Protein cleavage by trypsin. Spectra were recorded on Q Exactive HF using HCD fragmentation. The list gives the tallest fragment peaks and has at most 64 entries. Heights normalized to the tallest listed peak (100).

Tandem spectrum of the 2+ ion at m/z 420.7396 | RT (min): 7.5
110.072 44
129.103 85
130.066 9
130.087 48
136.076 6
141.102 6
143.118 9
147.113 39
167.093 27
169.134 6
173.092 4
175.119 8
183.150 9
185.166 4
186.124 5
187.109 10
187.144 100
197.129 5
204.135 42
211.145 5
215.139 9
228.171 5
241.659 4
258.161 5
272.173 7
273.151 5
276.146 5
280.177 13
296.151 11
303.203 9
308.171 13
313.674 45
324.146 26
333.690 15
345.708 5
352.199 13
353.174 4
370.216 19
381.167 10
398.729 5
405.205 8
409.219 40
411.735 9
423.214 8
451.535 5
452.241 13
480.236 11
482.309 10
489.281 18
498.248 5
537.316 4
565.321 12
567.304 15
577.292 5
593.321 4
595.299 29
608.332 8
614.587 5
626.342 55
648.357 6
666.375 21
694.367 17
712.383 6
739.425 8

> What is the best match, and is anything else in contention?
1. TIHGRTR	very likely

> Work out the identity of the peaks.
ion	m/z
imm(H)	110.072
y(1)	175.119
a(2)	187.144
b(2)-H2O	197.129
b(2)	215.139
y(2)-H2O	258.161
int. IHG	308.171
y(5)²⁺	313.674
b(6)²⁺	333.690
b(3)	352.199
y(6)²⁺	370.216
b(4)	409.219
parent-H2O²⁺	411.735
y(4)	489.281
b(5)	565.321
y(5)-H2O	608.332
y(5)	626.342
b(6)-H2O	648.357
b(6)	666.375
y(6)	739.425

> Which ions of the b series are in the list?
b2, b3, b4, b5 and b6.